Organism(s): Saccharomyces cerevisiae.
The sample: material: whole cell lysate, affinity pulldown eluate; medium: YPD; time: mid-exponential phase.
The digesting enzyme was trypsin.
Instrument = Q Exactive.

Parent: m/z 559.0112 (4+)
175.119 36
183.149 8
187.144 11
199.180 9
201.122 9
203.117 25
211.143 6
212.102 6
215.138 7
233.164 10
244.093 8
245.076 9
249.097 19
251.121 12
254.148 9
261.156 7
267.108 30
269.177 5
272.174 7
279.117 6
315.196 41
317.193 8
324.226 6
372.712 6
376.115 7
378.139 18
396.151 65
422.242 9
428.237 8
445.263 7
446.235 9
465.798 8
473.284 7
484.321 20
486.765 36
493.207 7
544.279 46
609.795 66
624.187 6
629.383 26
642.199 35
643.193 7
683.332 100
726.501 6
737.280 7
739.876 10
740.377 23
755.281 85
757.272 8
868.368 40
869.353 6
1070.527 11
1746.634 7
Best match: EHEPC[+45.9877]IIFMDEVDAIGGRR
Match confidence: near certain, 99%
Precursor error: +1.4 ppm | Source protein: 26S proteasome subunit RPT4 (RPT4, P53549) | Organism: Saccharomyces cerevisiae
Fragment ions:
ion	m/z
y1	175.12
internal-DE	245.08
b2-18	249.10
internal-FM-28	251.12
b2	267.11
internal-FM	279.12
y6(2+)	315.20
y7(2+)	372.71
internal-MDE	376.12
b6(2+)	378.14
b3	396.15
y8(2+)	422.24
y4-17	428.24
y4	445.26
y9(2+)	486.77
b4	493.21
y10(2+)	544.28
y11(2+)	609.80
b5-18	624.19
y6	629.38
b5	642.20
y12(2+)	683.33
b6-18	737.28
y13(2+)	739.88
b6	755.28
b7	868.37
y10-17	1070.53